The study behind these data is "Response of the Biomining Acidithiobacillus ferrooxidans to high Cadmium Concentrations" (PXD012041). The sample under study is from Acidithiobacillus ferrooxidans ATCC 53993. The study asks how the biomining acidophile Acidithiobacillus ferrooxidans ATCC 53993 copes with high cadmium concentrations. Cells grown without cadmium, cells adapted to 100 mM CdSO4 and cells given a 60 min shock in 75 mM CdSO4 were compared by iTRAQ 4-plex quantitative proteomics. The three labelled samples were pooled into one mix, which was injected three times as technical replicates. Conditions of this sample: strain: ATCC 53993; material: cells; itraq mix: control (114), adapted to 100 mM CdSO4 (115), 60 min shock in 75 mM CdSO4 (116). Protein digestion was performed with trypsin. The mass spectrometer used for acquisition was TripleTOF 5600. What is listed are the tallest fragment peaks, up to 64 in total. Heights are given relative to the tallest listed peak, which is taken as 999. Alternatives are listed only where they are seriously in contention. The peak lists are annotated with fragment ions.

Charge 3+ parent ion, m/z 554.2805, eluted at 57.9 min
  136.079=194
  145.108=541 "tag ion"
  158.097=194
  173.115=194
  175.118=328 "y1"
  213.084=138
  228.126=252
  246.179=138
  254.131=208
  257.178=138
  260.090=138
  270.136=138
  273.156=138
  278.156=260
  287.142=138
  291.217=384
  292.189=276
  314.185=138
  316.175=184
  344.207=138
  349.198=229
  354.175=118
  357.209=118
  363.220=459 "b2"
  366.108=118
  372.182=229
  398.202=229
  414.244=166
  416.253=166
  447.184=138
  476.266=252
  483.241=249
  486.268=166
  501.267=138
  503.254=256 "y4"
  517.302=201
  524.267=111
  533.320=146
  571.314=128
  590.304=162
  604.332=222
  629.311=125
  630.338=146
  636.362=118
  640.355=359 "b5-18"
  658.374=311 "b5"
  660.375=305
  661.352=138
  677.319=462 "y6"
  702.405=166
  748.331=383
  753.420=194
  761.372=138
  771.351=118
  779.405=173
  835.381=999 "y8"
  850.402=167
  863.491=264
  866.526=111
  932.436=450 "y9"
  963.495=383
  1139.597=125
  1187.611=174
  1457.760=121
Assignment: [iTRAQ4plex]-FAPPTAPSASSAQER
P(correct): 99%
Mass error: -8.5 ppm | Matched intensity: 29% | Taxon: Acidithiobacillus ferrooxidans | Stretches of unproven order: F1-A2, P3-T5, S8-A9, A12-E14